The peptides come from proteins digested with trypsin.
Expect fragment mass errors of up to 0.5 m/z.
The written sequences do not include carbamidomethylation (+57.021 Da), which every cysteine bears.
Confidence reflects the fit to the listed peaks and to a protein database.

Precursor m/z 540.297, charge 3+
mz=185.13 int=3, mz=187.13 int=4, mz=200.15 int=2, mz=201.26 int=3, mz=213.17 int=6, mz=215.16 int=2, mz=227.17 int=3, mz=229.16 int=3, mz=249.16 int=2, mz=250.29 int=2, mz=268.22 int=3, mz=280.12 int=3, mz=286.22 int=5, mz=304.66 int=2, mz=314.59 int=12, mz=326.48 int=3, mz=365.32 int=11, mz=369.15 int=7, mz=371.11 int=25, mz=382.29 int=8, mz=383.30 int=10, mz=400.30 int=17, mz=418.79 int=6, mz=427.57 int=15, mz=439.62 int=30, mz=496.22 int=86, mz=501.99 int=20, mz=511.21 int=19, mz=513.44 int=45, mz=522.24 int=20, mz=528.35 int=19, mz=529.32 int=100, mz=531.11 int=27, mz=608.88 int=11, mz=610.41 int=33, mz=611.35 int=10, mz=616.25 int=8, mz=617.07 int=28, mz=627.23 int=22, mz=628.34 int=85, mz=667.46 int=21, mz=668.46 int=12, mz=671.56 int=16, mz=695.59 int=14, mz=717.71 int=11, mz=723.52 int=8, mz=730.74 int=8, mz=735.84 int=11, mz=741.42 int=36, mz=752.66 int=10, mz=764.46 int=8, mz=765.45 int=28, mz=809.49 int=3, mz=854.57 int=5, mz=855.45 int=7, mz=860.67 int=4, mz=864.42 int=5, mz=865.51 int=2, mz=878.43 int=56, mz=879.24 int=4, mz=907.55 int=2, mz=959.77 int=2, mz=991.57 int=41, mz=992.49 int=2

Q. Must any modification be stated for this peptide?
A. Affirmative: a heavy SILAC label on K3 and a heavy SILAC label on R14.

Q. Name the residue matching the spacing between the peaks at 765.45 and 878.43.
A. A residue mass of 113.08, that of leucine or isoleucine (L/I), matches the observed gap of 112.98.

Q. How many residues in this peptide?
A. A total of 14 residues.

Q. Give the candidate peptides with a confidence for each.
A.
- DLK(+8)EGDVLLVENTR(+10), 99%

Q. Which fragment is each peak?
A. 185.13 = y1; 286.22 = y2; 400.30 = y3; 529.32 = y4; 628.34 = y5; 314.59 = y5(2+); 741.42 = y6; 854.57 = y7; 427.57 = y7(2+); 752.66 = y13(2+); 501.99 = y13(3+); 229.16 = b2; 365.32 = b3; 765.45 = b7; 878.43 = b8; 439.62 = b8(2+); 991.57 = b9; 496.22 = b9(2+); 610.41 = b11(2+); 667.46 = b12(2+); 717.71 = b13(2+); 268.22 = y2-18; 382.29 = y3-18; 511.21 = y4-18; 418.79 = y7-18(2+); 383.30 = b7(2+) or y3-17; 879.24 = b8+i; 992.49 = b9+i